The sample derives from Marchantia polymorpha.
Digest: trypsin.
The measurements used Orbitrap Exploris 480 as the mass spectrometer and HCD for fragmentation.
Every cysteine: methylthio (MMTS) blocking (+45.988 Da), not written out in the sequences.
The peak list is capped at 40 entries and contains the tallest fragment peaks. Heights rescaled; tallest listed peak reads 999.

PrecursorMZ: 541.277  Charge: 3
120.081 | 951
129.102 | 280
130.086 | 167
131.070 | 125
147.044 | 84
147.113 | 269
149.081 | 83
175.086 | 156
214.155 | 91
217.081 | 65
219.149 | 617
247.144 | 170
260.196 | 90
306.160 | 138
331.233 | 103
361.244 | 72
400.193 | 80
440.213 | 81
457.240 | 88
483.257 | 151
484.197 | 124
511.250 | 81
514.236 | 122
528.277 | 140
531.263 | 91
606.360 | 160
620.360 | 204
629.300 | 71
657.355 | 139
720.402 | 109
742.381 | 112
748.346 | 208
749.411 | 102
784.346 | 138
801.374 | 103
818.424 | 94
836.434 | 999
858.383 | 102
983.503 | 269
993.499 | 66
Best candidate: KVDNATGDTNFQALK 99%
PTMs: none
Calculated monoisotopic mass: 1620.8107 Da
Bond coverage: 9 of 14
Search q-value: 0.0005
Explained peaks:
120.081 | 951 "imm(F)"
129.102 | 280 "y1-H2O"
130.086 | 167 "y1-NH3"
131.070 | 125 "n/a"
147.044 | 84 "n/a"
147.113 | 269 "y1"
149.081 | 83 "n/a"
175.086 | 156 "n/a"
214.155 | 91 "n/a"
217.081 | 65 "n/a"
219.149 | 617 "n/a"
247.144 | 170 "n/a"
260.196 | 90 "y2"
306.160 | 138 "b6-H2O++"
331.233 | 103 "y3"
361.244 | 72 "n/a"
400.193 | 80 "n/a"
440.213 | 81 "b4-NH3"
457.240 | 88 "b4"
483.257 | 151 "n/a"
484.197 | 124 "n/a"
511.250 | 81 "b5-NH3"
514.236 | 122 "n/a"
528.277 | 140 "b5"
531.263 | 91 "n/a"
606.360 | 160 "y5"
620.360 | 204 "n/a"
629.300 | 71 "n/a"
657.355 | 139 "n/a"
720.402 | 109 "y6"
742.381 | 112 "n/a"
748.346 | 208 "n/a"
749.411 | 102 "n/a"
784.346 | 138 "b8-NH3"
801.374 | 103 "b8"
818.424 | 94 "n/a"
836.434 | 999 "n/a"
858.383 | 102 "n/a"
983.503 | 269 "n/a"
993.499 | 66 "y9"
Further peaks fit a co-eluting peptide: VFSETGTTLK, 2+, precursor 541.79. Ions: b2 (247.144), y3 (361.244), y6 (620.360), y8 (836.434), y9 (983.503)